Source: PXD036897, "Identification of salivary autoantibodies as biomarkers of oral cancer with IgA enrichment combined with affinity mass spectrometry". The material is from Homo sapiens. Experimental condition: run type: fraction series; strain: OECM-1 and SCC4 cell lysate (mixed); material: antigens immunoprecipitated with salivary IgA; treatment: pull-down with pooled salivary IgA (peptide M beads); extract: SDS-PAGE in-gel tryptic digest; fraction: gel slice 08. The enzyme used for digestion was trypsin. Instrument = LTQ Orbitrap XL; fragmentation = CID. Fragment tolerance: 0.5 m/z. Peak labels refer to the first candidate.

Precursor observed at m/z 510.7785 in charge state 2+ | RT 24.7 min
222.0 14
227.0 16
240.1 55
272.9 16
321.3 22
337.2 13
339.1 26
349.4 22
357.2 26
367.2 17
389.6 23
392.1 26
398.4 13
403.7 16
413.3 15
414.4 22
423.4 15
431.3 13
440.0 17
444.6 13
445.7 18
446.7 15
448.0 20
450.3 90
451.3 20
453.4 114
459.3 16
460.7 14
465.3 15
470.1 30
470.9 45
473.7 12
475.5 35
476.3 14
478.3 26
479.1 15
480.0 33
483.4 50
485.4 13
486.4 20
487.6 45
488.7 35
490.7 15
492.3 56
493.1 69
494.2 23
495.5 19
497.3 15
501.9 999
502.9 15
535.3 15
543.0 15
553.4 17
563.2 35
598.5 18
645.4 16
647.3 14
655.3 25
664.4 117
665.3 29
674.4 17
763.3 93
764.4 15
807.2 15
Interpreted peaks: 450.3 (y3 +TC(pam)R); 563.2 (y4 +I); 664.4 (y5 +T); 763.3 (y6 +V); 357.2 (b3 +EKV); 240.1 (b2-H2O); 655.3 (b6-NH3); 501.9 (prec-H2O++); 451.3 (y3 13C); 665.3 (y5 13C); 764.4 (y6 13C)
Best candidate: EKVTITC(pam)R, strong, 85%
Mods: propionamide on C7
Formula: C42H77N13O14S
Monoisotopic mass: 1019.5434 Da
Mass error: -0.9 ppm
Backbone bonds with an ion: 4 of 7
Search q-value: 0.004
Neutral mass: 1019.542 Da
Residues whose order the peaks leave open: E1-K2, T6-R8